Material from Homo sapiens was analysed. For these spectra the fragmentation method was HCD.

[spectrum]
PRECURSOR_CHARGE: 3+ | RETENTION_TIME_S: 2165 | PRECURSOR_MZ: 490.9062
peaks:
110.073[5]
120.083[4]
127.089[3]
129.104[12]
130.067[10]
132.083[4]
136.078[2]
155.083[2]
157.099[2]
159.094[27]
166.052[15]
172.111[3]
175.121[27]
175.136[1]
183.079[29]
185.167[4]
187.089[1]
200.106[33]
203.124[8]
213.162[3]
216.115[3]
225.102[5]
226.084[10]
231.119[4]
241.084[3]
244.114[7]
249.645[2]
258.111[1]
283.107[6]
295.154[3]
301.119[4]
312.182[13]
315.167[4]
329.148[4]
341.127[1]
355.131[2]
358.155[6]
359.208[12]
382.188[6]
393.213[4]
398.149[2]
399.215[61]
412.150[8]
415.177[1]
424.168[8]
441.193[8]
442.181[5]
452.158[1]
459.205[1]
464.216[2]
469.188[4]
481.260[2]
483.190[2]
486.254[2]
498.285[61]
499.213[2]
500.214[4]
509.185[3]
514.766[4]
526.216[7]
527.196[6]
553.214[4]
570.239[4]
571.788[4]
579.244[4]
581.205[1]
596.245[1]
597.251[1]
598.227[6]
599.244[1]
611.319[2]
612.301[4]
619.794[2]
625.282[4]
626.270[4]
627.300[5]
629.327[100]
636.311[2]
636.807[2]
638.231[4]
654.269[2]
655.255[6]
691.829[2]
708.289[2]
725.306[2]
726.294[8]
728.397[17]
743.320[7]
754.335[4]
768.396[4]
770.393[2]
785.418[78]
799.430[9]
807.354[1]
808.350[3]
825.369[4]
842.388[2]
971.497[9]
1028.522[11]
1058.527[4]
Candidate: AQENGWGVMVSHR (99%)
Modifications: none; Theoretical neutral mass: 1469.6834 Da; Intensity explained: 74%; Neutral mass: 1469.697 Da
Peaks accounted for: 110.073: imm. H, 129.104: internal GV-CO, 157.099: internal GV, 159.094: imm. W, 172.111: a2+, 175.121: y1+, 183.079: b2-NH3+, 200.106: b2+, 203.124: internal VM-CO, 225.102: internal SH, 231.119: internal VM, 249.645: y4++, 258.111: internal QE, 283.107: internal ENG-H2O, 295.154: y2-NH3+, 301.119: internal ENG, 312.182: y2+, 315.167: y5++, 329.148: b3+, 358.155: internal NGW, 382.188: y3-NH3+, 393.213: y7++, 399.215: y3+, 415.177: internal NGWG, 481.260: y4-NH3+, 483.190: b5-NH3+, 486.254: y8++, 498.285: y4+, 500.214: b5+, 514.766: y9++, 571.788: y10++, 611.319: y5-H2O+, 612.301: y5-NH3+, 627.300: y11-H2O++, 629.327: y5+, 636.311: y11++, 636.807: y11++ M+1, 691.829: y12-NH3++, 725.306: b7-H2O+, 726.294: b7-NH3+, 728.397: y6+, 743.320: b7+, 768.396: y7-NH3+, 785.418: y7+, 825.369: b8-NH3+, 842.388: b8+, 971.497: y8+, 1028.522: y9+